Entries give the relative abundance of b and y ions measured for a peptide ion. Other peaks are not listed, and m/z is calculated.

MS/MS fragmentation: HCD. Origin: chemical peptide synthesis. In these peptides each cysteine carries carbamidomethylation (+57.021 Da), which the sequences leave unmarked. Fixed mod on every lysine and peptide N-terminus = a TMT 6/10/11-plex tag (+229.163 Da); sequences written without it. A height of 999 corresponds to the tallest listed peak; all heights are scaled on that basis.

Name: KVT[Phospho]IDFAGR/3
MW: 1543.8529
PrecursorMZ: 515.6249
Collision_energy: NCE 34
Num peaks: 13
175.119 410 y(1)
232.140 50 y(2)
294.218 380 b(1)++
303.178 50 y(3)
343.752 430 b(2)++
434.259 70 b(3)++
450.246 999 y(4)
548.314 290 b(5)++
565.273 190 y(5)
621.849 100 b(6)++
657.367 70 b(7)++
678.357 350 y(6)
685.878 100 b(8)++

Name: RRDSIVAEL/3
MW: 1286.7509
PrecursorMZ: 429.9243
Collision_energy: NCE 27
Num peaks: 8
132.102 240 y(1)
271.690 10 b(2)++
329.203 30 b(3)++
372.719 30 b(4)++
429.261 70 b(5)++
478.796 220 b(6)++
514.314 519 b(7)++
578.835 999 b(8)++

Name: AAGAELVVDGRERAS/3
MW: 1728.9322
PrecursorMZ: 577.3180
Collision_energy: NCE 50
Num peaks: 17
106.050 40 y(1)
177.087 30 y(2)
301.207 260 b(1)
333.188 130 y(3)
338.180 390 y(6)++
372.244 170 b(2)
395.694 10 y(7)++
429.266 470 b(3)
445.228 20 y(8)++
462.231 110 y(4)
494.762 10 y(9)++
500.303 639 b(4)
551.304 20 y(10)++
629.346 999 b(5)
675.353 70 y(6)
742.430 190 b(6)
841.498 20 b(7)

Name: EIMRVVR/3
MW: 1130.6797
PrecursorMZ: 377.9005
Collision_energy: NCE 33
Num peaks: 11
175.119 999 y(1)
274.187 350 y(2)
330.702 60 y(5)++
359.213 769 b(1)
373.256 539 y(3)
380.223 659 b(4)++
387.244 490 y(6)++
429.757 230 b(5)++
472.297 799 b(2)
479.291 270 b(6)++
603.337 160 b(3)

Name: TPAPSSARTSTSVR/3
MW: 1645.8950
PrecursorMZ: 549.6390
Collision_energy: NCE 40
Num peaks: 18
175.119 999 y(1)
331.218 689 b(1)
361.219 60 y(3)
439.246 50 y(8)++
462.267 60 y(4)
499.308 839 b(3)
549.299 350 y(5)
574.805 240 y(11)++
593.325 40 b(10)++
610.323 80 y(12)++
643.849 70 b(11)++
650.347 539 y(6)
658.849 939 y(13)++
683.393 80 b(5)
687.365 280 b(12)++
736.899 130 b(13)++
770.425 90 b(6)
1148.602 40 y(11)

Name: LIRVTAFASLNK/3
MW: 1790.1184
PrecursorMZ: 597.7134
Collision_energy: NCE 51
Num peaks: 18
306.723 262 b(3)++
343.254 999 b(1)
376.276 787 y(1)
406.781 141 b(5)++
442.300 131 b(6)++
456.338 626 b(2)
490.319 596 y(2)
515.834 212 b(7)++
551.353 91 b(8)++
594.869 30 b(9)++
603.403 182 y(3)
612.439 111 b(3)
690.435 182 y(4)
761.472 101 y(5)
812.556 50 b(5)
883.593 81 b(6)
1030.661 91 b(7)
1188.730 50 b(9)

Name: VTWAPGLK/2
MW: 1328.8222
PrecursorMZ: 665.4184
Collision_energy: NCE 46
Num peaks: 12
322.221 10 y(4)++
329.239 939 b(1)
376.276 629 y(1)
430.286 999 b(2)
546.381 250 y(3)
616.366 400 b(3)
643.434 999 y(4)
687.403 180 b(4)
714.471 200 y(5)
841.477 30 b(6)
900.550 20 y(6)
1001.598 20 y(7)

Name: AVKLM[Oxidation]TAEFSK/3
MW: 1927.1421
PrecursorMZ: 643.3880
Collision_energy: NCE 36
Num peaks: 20
301.207 509 b(1)
376.276 679 y(1)
379.270 569 b(3)++
400.276 420 b(2)
435.812 679 b(4)++
463.308 789 y(2)
509.330 360 b(5)++
559.854 280 b(6)++
595.373 330 b(7)++
610.376 999 y(3)
659.894 320 b(8)++
733.428 320 b(9)++
739.419 539 y(4)
757.534 80 b(3)
764.944 60 y(9)++
776.944 100 b(10)++
810.456 729 y(5)
814.478 80 y(10)++
911.504 460 y(6)
1552.881 40 b(10)

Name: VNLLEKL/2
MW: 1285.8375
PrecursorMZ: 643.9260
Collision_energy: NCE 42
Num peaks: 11
329.239 829 b(1)
443.282 999 b(2)
489.360 669 y(2)
556.366 759 b(3)
578.379 110 b(6)++
618.402 500 y(3)
669.450 509 b(4)
731.486 360 y(4)
798.492 400 b(5)
844.570 140 y(5)
958.613 300 y(6)